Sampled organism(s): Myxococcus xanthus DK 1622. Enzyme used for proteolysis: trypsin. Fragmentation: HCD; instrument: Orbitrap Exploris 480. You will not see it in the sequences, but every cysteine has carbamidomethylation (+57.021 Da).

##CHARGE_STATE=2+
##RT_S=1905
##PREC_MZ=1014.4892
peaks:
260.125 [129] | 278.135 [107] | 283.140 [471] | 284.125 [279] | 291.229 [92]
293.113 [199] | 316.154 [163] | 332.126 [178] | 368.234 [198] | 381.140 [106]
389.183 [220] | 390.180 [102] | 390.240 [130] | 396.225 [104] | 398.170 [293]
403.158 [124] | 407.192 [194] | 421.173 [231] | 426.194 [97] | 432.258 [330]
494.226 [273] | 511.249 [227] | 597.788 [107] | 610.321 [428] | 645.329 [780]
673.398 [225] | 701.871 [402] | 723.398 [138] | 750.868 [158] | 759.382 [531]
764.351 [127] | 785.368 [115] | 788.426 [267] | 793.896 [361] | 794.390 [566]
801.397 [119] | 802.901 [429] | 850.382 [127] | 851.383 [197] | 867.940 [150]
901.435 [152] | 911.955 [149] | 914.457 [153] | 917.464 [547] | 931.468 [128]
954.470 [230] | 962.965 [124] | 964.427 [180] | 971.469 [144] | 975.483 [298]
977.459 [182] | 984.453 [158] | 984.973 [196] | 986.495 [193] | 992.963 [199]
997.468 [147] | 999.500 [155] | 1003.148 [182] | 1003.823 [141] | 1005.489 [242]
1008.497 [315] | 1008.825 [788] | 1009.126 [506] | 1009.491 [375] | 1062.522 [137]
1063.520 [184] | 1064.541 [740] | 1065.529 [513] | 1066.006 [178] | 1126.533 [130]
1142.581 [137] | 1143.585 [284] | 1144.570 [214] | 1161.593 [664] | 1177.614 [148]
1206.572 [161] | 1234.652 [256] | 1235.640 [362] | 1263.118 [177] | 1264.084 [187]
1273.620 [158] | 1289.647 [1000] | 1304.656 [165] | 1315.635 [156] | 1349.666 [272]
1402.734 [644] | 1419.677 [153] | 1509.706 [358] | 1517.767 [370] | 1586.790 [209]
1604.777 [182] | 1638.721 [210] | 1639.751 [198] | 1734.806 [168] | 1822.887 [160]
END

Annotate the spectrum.
432.258 [y4]; 673.398 [y6]; 788.426 [y7]; 917.464 [y8]; 1064.541 [y9]; 1177.614 [y10]; 1234.652 [y11]; 1349.666 [y12]; 1509.706 [y13]; 1638.721 [y14]; 390.240 [b3]; 964.427 [b8]; 1005.489 [precursor-18(2+)]

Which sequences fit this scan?
LLYECDGLFEDQISAVR - 99%

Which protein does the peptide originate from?
sulfate adenylyltransferase (cysN, Q1D9W7), residues 37 to 53.

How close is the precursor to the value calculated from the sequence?
Referenced to the computed m/z of 1014.4908, the error is -1.6 ppm.